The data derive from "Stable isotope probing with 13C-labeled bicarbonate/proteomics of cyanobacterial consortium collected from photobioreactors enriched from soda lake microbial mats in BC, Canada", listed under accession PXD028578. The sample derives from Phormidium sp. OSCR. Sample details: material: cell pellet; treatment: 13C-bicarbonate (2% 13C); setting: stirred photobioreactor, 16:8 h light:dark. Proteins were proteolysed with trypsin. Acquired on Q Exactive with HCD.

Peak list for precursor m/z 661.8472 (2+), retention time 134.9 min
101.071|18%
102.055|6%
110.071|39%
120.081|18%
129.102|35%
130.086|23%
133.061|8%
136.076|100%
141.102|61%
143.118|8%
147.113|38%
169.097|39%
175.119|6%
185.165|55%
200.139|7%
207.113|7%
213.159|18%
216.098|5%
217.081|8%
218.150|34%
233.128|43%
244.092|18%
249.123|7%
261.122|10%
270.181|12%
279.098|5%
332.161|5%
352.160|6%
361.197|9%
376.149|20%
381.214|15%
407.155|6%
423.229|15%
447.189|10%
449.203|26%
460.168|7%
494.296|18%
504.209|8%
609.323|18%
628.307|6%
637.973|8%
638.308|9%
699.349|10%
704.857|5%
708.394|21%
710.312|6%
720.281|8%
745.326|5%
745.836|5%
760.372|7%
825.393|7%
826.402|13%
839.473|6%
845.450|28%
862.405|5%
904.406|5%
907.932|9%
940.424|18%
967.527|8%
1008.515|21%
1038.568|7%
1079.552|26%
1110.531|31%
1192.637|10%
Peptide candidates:
  IVGIDFSEESVK (high, 90%)
Mods: none
Monoisotopic mass: 1321.6765 Da
Precursor error: +2.5 ppm
Bonds covered: 5 of 11
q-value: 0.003
Protein: Methyltransferase type 12 (Osc7112_0740, K9VB49)
Neutral mass: 1321.680 Da
Identified fragments:
101.071|18% unknown
102.055|6% E immonium
110.071|39% unknown
120.081|18% F immonium
129.102|35% y1-18
130.086|23% y1-17
133.061|8% unknown
136.076|100% unknown
141.102|61% unknown
143.118|8% unknown
147.113|38% y1
169.097|39% unknown
175.119|6% unknown
185.165|55% a2
200.139|7% unknown
207.113|7% unknown
213.159|18% b2
216.098|5% unknown
217.081|8% unknown
218.150|34% unknown
233.128|43% unknown
244.092|18% unknown
249.123|7% unknown
261.122|10% unknown
270.181|12% b3
279.098|5% unknown
332.161|5% unknown
352.160|6% unknown
361.197|9% unknown
376.149|20% unknown
381.214|15% unknown
407.155|6% unknown
423.229|15% unknown
447.189|10% unknown
449.203|26% unknown
460.168|7% unknown
494.296|18% unknown
504.209|8% unknown
609.323|18% unknown
628.307|6% unknown
637.973|8% unknown
638.308|9% unknown
699.349|10% unknown
704.857|5% unknown
708.394|21% unknown
710.312|6% unknown
720.281|8% unknown
745.326|5% unknown
745.836|5% unknown
760.372|7% unknown
825.393|7% y7
826.402|13% unknown
839.473|6% unknown
845.450|28% unknown
862.405|5% unknown
904.406|5% unknown
907.932|9% unknown
940.424|18% y8
967.527|8% unknown
1008.515|21% unknown
1038.568|7% unknown
1079.552|26% unknown
1110.531|31% y10
1192.637|10% unknown